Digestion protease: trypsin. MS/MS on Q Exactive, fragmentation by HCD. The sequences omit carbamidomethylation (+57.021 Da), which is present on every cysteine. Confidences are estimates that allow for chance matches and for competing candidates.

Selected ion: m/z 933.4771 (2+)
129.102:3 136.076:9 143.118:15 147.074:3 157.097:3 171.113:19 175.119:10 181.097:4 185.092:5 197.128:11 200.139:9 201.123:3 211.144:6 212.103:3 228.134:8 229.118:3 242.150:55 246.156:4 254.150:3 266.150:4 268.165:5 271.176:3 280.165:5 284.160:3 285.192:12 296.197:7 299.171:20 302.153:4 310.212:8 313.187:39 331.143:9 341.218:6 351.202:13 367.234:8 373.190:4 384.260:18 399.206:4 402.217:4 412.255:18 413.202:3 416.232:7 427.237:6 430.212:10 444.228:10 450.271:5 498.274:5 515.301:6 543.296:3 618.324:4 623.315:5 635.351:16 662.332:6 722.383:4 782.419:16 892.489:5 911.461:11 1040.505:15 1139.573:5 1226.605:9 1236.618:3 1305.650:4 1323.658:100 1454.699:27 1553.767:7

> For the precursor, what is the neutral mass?
The expression (m/z − 1.00728) × 2 evaluates to 1864.940 Da.

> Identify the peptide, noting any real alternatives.
GIAAVMPSVEEFPYTVR (0.99)

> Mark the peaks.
{"1323.66": "y11", "242.15": "b3", "313.19": "b4", "1454.70": "y12", "171.11": "b2", "384.26": "a5", "412.26": "b5", "782.42": "y6", "635.35": "y5", "143.12": "a2", "1040.51": "y8", "285.19": "a4", "911.46": "y7", "175.12": "y1", "1226.61": "y10", "136.08": "imm Y", "1553.77": "y13", "662.33": "y11++", "515.30": "a6", "1139.57": "y9", "185.09": "int(PS)", "373.19": "int(AAVM)", "1305.65": "y11-H2O", "399.21": "int(AVMP)", "266.15": "int(PSV-H2O)", "302.15": "int(AVM)", "618.32": "y5-NH3", "201.12": "int(TV)", "543.30": "b6", "413.20": "int(PSVE)", "229.12": "int(VE)", "284.16": "int(PSV)", "157.10": "int(PS-CO)"}
Likely co-fragmented peptide: NIITALNKDDDAYLSEQGLVFTEAR/3 at m/z 932.81, with b2 228.13, y2 246.16, b3 341.22, y5 623.32, y6 722.38, y8 892.49, y11 1236.62